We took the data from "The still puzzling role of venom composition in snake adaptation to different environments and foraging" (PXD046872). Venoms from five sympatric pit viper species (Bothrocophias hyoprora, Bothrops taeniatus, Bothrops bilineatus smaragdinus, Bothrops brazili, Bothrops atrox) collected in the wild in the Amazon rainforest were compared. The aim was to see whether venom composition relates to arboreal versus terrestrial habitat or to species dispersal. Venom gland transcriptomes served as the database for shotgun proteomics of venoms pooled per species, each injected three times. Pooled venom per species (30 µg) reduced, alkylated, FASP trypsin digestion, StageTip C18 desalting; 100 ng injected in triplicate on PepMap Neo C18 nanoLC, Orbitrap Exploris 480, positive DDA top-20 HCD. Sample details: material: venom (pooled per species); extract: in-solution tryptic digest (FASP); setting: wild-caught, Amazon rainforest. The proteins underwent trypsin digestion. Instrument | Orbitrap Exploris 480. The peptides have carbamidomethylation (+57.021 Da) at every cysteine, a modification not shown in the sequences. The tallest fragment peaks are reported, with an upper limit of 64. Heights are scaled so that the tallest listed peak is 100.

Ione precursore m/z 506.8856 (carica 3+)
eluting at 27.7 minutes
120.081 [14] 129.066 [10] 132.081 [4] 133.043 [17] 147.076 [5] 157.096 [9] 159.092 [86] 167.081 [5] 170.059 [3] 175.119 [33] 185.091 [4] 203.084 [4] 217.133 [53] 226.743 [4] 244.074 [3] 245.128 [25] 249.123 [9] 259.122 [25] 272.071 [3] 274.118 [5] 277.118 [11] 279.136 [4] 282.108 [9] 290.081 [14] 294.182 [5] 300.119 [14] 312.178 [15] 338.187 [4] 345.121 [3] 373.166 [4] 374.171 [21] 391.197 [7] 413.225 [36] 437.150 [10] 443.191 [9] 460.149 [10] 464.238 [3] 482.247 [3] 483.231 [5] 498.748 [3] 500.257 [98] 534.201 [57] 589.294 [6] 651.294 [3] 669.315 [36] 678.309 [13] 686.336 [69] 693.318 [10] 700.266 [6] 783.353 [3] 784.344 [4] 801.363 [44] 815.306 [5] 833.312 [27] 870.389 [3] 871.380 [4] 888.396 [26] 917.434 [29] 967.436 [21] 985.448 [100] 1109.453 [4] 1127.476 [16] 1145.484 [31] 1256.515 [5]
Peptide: PFECPSDWSTHR
Assignment confidence: 99%
Alternative assignments: -
Mass error: -0.5 ppm
Intensity explained: 85%
Bond coverage: 10 of 11
Specificity: one end was not made by the enzyme
Annotation: 120.081 [F immonium], 133.043 [C(cam) immonium], 157.096 [PS-CO internal], 159.092 [W immonium], 167.081 [PS-H2O internal], 175.119 [y1], 185.091 [PS internal], 217.133 [a2], 245.128 [b2], 249.123 [FE-CO internal], 272.071 [EC-H2O internal], 274.118 [WS internal], 277.118 [FE internal], 282.108 [PSD-H2O internal], 290.081 [EC internal], 300.119 [PSD internal], 312.178 [y2], 345.121 [CPS internal], 374.171 [b3], 413.225 [y3], 437.150 [FEC internal], 460.149 [CPSD internal], 482.247 [y4-H2O], 483.231 [y4-NH3], 500.257 [y4], 534.201 [b4], 669.315 [y5-NH3], 686.336 [y5], 783.353 [y6-H2O], 784.344 [y6-NH3], 801.363 [y6], 815.306 [b7-H2O], 833.312 [b7], 870.389 [y7-H2O], 888.396 [y7], 967.436 [y8-H2O], 985.448 [y8], 1127.476 [y9-H2O], 1145.484 [y9], 1256.515 [y10-H2O]